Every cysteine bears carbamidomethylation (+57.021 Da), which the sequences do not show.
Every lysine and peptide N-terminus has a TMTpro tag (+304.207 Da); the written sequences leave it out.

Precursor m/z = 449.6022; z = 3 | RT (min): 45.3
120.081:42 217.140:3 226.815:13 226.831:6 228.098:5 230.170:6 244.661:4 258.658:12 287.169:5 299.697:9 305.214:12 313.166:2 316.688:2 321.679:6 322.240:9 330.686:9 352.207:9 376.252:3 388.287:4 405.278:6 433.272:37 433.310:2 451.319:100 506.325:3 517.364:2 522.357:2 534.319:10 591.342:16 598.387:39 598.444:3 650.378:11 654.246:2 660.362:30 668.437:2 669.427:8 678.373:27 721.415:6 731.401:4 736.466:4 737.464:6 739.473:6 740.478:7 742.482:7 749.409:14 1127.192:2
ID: QTGSAFK [confident, 99%]
Elemental formula: C48[13C]14H101N11[15N]4O17 | Precursor error: -0.2 ppm | Taxon: Bdellovibrio bacteriovorus | Observed mass: 1345.785 Da | Order not fixed by the main ion series: none
Assignments: 451.319 y(1); 120.081 immonium F; 598.387 y(2); 433.272 b(1); 660.362 b(4)-H2O; 678.373 b(4); 591.342 b(3); 749.409 b(5); 305.214 cleaved tag; 650.378 a(4); 534.319 b(2); 299.697 y(2)(2+); 669.427 y(3); 721.415 a(5); 405.278 a(1); 731.401 b(5)-H2O; 506.325 a(2); 433.310 y(1)-H2O

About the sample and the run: Species: Bdellovibrio bacteriovorus HD100. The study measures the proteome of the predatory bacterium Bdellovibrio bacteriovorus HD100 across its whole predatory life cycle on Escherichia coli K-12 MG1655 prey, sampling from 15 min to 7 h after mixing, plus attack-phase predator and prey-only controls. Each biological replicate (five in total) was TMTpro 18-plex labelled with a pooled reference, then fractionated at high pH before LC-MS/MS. Sample details: strain: HD100 and K-12 MG1655; material: cell pellet; genotype: wild type; medium: Ca/HEPES buffer. Protein cleavage by trypsin. Mass spectrometer: Orbitrap Fusion Lumos.